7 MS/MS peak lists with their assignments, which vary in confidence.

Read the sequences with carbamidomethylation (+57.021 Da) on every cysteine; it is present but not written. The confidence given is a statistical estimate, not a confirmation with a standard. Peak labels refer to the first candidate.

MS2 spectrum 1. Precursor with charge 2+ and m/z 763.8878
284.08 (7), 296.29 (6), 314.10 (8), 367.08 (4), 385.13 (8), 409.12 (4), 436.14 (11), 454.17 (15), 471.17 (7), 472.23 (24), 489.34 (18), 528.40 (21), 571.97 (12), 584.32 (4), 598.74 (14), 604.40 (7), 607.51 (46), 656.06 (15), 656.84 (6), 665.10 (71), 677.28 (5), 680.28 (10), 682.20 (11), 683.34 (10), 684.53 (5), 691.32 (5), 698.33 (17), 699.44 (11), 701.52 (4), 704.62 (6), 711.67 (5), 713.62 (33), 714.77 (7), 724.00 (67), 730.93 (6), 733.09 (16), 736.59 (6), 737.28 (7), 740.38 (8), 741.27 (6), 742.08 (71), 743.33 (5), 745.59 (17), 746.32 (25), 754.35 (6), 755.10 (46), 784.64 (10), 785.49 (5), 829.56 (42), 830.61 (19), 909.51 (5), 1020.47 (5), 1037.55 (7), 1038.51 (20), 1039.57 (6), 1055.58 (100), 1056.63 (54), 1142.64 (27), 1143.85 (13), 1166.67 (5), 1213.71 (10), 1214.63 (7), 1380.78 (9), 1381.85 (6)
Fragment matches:
- y4, 489.34
- y5 +D, 604.40
- y7 +PK, 829.56
- y9 +PE, 1055.58
- y9 2+, 528.40
- y10 +S, 1142.64
- y10 2+, 571.97
- y11 +A, 1213.71
- y11 2+, 607.51
- y12 2+ +D, 665.10
- y13 2+ +P, 713.62
- b3 +TPD, 314.10
- b4 +A, 385.13
- b5 +S, 472.23
- b7 +PE, 698.33
- b10 +PKD, 1038.51
- b11 +Q, 1166.67
- b13 +TL, 1380.78
- y9-H2O, 1037.55
- y12-H2O 2+, 656.06
- b3-H2O, 296.29
- b4-H2O, 367.08
- b5-H2O, 454.17
- b7-H2O, 680.28
- b10-H2O, 1020.47
- precursor-H2O 2+, 755.10
- y7 13C, 830.61
- b10 13C, 1039.57
- y9 13C, 1056.63
- y11 13C, 1214.63
- b13 13C, 1381.85
Shortlist:
1) TPDASPEPKDQTLK - 99%
Precursor mass error: -0.9 ppm
Taxon: Mus musculus

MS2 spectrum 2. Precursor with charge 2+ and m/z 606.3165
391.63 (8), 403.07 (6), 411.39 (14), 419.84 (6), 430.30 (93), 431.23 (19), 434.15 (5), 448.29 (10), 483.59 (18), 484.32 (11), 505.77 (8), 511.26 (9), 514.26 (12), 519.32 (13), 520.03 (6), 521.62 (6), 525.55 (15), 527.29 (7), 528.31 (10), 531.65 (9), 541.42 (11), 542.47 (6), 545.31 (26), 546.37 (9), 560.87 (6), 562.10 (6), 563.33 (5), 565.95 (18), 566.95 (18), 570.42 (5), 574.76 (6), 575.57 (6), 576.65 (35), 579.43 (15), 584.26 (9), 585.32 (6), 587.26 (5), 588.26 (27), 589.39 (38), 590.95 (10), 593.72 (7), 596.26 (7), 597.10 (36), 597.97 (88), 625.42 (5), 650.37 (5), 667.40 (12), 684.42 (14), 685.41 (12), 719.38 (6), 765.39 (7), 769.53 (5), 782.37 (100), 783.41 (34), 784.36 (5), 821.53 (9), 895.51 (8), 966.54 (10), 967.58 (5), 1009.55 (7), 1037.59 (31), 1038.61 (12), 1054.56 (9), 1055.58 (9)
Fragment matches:
- y4, 430.30
- y5 +D, 545.31
- y7 2+ +HR, 419.84
- b4, 511.26
- b5 +R, 667.40
- b6 +D, 782.37
- b7 +L, 895.51
- b7 2+, 448.29
- b8 +A, 966.54
- b9 +A, 1037.59
- b9 2+, 519.32
- y5-H2O, 527.29
- y5-NH3, 528.31
- y6-NH3, 684.42
- b5-NH3, 650.37
- b6-NH3, 765.39
- a9, 1009.55
- precursor-H2O 2+, 597.10
- y4 13C, 431.23
- y5 13C, 546.37
- b6 13C, 783.41
- b8 13C, 967.58
- b9 13C, 1038.61
Shortlist:
1) (-17.03)-QYVHRDLAAR - 99%
Precursor mass error: -1.9 ppm
Taxon: Mus musculus

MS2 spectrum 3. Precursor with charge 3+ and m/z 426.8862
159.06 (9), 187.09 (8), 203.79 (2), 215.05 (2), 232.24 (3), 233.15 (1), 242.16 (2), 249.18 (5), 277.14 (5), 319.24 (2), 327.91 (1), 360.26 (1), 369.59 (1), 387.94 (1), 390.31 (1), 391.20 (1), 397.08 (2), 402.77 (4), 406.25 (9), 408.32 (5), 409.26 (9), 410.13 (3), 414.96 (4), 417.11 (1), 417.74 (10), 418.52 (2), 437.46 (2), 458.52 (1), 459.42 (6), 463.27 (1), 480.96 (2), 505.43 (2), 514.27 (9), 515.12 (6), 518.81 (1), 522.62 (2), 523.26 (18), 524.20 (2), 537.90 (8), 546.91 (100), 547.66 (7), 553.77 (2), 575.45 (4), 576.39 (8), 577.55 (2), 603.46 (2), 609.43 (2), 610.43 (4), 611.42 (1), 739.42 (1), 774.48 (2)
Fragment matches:
- y3 +GSR, 319.24
- y4 +S, 406.25
- y10 2+, 546.91
- b2 +SV, 187.09
- b8 2+, 437.46
- y10-H2O 2+, 537.90
- imm(W), 159.06
Shortlist:
1) SVGTKWDVSGSR - 90%
Precursor mass error: +0.3 ppm
Taxon: Mus musculus

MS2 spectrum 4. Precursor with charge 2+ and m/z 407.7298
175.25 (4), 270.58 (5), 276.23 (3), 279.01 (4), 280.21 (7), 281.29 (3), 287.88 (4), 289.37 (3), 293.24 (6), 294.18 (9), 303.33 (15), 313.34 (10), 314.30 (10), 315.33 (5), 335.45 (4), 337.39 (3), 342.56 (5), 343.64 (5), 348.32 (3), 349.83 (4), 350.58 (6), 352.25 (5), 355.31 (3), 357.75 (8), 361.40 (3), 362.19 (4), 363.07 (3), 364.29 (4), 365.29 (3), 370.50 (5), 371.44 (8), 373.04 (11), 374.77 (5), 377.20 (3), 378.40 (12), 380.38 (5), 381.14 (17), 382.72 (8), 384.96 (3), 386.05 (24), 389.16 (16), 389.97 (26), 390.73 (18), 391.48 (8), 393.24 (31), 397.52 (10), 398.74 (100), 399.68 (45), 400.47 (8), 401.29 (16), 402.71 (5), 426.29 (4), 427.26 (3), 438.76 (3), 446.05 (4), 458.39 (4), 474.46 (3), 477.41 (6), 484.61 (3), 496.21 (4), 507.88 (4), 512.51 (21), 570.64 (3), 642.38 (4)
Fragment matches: -
Shortlist: not identified

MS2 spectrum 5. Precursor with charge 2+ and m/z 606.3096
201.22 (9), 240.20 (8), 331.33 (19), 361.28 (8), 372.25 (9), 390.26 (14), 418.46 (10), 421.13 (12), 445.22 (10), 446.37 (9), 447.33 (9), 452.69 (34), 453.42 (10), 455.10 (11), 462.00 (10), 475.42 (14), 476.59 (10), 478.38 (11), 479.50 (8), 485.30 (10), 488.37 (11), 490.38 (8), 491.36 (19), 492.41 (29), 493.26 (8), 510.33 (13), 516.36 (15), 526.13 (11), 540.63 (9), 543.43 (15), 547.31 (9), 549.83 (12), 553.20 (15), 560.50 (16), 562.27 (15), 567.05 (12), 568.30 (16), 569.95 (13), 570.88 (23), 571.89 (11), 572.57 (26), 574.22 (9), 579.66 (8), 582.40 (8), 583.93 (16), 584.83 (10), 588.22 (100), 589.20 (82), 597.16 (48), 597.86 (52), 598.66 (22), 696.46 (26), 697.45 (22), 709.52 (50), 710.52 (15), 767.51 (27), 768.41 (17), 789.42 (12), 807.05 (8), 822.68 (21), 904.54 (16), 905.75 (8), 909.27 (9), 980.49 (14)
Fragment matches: -
Shortlist: unassigned

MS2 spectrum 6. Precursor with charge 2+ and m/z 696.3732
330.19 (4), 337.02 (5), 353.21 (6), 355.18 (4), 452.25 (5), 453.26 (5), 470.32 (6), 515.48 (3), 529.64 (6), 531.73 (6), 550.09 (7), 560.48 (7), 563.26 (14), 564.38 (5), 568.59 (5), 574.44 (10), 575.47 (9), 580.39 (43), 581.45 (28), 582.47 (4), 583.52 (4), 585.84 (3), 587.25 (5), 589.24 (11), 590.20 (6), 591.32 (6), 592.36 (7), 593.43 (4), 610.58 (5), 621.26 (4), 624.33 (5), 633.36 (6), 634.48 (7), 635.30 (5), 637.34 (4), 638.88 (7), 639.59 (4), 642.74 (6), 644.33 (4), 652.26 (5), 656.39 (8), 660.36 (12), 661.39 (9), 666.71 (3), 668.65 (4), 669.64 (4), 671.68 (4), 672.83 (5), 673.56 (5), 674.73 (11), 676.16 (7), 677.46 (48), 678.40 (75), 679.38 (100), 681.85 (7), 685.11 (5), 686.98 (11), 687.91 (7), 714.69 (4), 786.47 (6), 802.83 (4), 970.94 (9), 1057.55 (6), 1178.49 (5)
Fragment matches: -
Shortlist: no reliable match

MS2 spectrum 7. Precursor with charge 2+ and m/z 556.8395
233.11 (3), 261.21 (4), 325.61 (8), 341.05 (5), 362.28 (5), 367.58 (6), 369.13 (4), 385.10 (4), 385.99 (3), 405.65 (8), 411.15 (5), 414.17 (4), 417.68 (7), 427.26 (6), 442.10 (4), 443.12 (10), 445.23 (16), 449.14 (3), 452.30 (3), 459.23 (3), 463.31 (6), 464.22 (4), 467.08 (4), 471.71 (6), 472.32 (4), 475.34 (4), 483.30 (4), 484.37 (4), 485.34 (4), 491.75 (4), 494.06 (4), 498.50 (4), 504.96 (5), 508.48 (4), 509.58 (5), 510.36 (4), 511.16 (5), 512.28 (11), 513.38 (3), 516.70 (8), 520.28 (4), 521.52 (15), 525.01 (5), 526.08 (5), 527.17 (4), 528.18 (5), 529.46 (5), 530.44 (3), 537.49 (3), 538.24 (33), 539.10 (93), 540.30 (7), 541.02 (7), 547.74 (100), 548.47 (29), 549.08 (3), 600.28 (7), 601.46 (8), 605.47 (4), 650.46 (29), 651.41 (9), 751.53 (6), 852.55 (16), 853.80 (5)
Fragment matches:
- y6, 650.46
- y7 +T, 751.53
- y8 +T, 852.55
- b2 +LF, 261.21
- b3 +T, 362.28
- b4 +T, 463.31
- b4-H2O, 445.23
- a2, 233.11
- precursor-H2O 2+, 547.74
- y6 13C, 651.41
Shortlist:
1) LFTTPPPVIK - 30%

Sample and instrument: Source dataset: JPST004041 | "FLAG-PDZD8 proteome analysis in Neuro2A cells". The sample was prepared from Mus musculus. Proteins were subjected to digestion with trypsin. Spectra from LTQ Orbitrap. Fragment m/z values are accurate only to about 0.5.